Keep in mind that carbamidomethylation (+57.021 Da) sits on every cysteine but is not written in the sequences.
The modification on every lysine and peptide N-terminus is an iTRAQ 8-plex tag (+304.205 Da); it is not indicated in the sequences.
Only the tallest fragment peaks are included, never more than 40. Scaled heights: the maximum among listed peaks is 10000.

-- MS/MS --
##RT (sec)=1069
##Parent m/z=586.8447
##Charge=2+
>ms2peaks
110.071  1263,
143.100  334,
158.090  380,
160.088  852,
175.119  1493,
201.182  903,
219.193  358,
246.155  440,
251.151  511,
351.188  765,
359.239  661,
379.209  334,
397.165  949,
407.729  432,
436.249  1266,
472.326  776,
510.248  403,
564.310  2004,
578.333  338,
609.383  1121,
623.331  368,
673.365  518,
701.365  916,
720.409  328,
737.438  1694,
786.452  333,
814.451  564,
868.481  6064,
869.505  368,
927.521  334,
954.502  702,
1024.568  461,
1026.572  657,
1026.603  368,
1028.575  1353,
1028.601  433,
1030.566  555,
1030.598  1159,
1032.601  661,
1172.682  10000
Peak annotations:
175.12 y1+ +R
246.16 y2+ +A
359.24 y3+ +I
472.33 y4+ +L
609.38 y5+ +H
737.44 y6+ +Q
436.25 b1+ +M
564.31 b2+ +Q
701.37 b3+ +H
814.45 b4+ +L
407.73 b4++
158.09 y1-NH3+
720.41 y6-NH3+
673.37 a3+
786.45 a4+
578.33 precursor-NH3++
1172.68 precursor+
379.21 QHL internal
110.07 imm H
Ranked matches: {"MQHLIAR": 0.99}
Modifications: only the fixed ones | Error: -4.6 ppm | Bond coverage: 6 of 6 | Measured neutral mass: 1171.675 Da

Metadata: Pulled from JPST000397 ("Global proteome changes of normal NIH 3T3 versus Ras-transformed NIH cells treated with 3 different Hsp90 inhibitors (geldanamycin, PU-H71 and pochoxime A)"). The specimen is from Mus musculus. Sample conditions: material: cultured fibroblast cells; time: 24 h treatment; medium: DMEM with 10% fetal bovine serum; mixed in run: normal NIH-3T3 and Ras-transformed NIH-3T3 cells treated with vehicle (DMSO), geldanamycin, PU-H71 or pochoxime A. The protease here was trypsin. The instrument was TripleTOF 5600.